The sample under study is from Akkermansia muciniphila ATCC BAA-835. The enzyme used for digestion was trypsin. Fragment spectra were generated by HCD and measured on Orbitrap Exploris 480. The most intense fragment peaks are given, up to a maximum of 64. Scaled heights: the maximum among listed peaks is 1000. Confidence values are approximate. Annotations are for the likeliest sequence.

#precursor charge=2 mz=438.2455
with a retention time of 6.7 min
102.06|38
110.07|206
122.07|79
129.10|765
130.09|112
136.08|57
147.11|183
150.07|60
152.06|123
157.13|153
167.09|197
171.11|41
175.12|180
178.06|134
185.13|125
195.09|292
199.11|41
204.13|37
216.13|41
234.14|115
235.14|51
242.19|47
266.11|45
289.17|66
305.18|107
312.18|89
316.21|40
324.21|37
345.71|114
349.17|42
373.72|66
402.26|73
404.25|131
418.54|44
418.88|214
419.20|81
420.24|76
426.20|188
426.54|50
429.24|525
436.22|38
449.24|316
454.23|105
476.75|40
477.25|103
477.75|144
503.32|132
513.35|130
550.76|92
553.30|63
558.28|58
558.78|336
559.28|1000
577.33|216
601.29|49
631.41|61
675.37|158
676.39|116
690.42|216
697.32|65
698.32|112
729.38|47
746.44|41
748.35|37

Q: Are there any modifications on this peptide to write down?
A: No, there is none to report.

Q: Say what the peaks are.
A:
147.11,y1
234.14,y2
305.18,y3
404.25,y4
503.32,y5
631.41,y6
316.21,y6^2+
746.44,y7
373.72,y7^2+
729.38,b7
129.10,y1-18
130.09,y1-17
216.13,y2-18
454.23,b4-18
553.30,b5-18
102.06,a1
429.24,precursor-18^2+

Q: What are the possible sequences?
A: EDKVVASK
Confidence in the match: 0.99